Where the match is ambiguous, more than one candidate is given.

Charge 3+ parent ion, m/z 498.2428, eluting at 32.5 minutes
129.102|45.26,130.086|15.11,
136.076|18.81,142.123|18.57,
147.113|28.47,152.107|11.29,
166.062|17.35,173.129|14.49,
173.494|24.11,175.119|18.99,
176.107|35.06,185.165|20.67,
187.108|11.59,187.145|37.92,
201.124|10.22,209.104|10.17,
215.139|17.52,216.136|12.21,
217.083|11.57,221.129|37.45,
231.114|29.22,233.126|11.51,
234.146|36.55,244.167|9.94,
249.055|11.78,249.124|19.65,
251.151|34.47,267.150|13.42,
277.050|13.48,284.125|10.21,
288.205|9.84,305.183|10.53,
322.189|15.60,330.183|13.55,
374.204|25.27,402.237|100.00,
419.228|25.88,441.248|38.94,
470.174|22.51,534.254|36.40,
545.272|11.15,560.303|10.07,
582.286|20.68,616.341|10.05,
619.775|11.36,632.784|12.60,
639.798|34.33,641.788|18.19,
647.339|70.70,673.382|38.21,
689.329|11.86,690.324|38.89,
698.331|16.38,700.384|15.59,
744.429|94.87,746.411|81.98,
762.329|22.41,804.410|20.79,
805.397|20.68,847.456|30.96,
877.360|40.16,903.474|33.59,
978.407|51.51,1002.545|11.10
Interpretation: LTDC[Carboxymethyl]VVMRDPASK, secure
Mods: carboxymethylation on C4 | Elemental formula: C61H105N17O22S2 | Theoretical neutral mass: 1491.7061 Da | Intensity explained: 30% | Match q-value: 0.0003
Assignments: 129.102: y1-H2O, 130.086: y1-NH3, 147.113: y1, 187.145: a2, 215.139: b2, 216.136: y2-H2O, 234.146: y2, 284.125: int(DPA), 305.183: y3, 402.237: y4, 582.286: y10++, 639.798: y11++, 689.329: b6, 690.324: y12++, 804.410: y7, 903.474: y8, 1002.545: y9

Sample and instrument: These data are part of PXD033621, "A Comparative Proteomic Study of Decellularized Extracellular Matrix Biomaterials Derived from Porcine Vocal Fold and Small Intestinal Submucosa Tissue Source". Sample source (organism): Sus scrofa. Experimental condition: material: vocal fold; treatment: decellularized. Peptides were produced with trypsin as the protease. The instrument in this experiment was Orbitrap Fusion.